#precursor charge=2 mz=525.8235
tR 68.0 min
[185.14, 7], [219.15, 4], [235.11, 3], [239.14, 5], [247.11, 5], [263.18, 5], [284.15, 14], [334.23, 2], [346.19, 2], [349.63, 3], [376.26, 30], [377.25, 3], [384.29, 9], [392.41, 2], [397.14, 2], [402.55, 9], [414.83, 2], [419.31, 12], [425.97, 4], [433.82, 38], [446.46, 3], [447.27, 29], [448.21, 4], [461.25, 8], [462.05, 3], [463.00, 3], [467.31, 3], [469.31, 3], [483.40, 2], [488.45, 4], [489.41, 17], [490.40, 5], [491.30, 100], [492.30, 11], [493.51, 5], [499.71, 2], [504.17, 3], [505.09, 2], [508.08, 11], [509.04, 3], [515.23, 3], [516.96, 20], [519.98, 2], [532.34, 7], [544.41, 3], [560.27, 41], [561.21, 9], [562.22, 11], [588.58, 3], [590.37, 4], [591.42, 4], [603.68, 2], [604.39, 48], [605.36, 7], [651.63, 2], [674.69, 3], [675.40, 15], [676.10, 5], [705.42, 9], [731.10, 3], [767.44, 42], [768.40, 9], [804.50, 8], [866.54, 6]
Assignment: LAVYIDK(+229.16)
Estimated probability: 0.99
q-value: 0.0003 | Protein: Lamin-B1 (LMNB1, P20700) | Order not fixed by the main ion series: none
Marked peaks:
b2: 185.14
b3: 284.15
y1: 376.26
y1 isotope: 377.25
y4(2+): 384.29
a4: 419.31
y5(2+): 433.82
b4: 447.27
b4 isotope: 448.21
y6(2+): 469.31
y2: 491.30
y2 isotope: 492.30
p-H2O(2+): 516.96
a5: 532.34
b5: 560.27
b5 isotope: 561.21
y3: 604.39
y3 isotope: 605.36
b6: 675.40
y4: 767.44
y4 isotope: 768.40
y5: 866.54

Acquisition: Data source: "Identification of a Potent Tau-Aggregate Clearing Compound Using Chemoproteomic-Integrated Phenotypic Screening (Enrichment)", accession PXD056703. Sample species: Homo sapiens. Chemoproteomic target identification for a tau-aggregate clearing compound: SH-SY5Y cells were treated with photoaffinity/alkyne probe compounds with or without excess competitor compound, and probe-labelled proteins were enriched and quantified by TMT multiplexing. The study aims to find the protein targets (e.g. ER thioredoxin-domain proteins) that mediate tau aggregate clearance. Sample details: strain: SH-SY5Y; material: cell lysate; extract: streptavidin enrichment of probe-labelled proteins. Enzyme used for proteolysis: trypsin. Mass spectrometer: Orbitrap Fusion Lumos. Fragmentation method: CID. The fragment scans are low resolution (about ±0.5 m/z).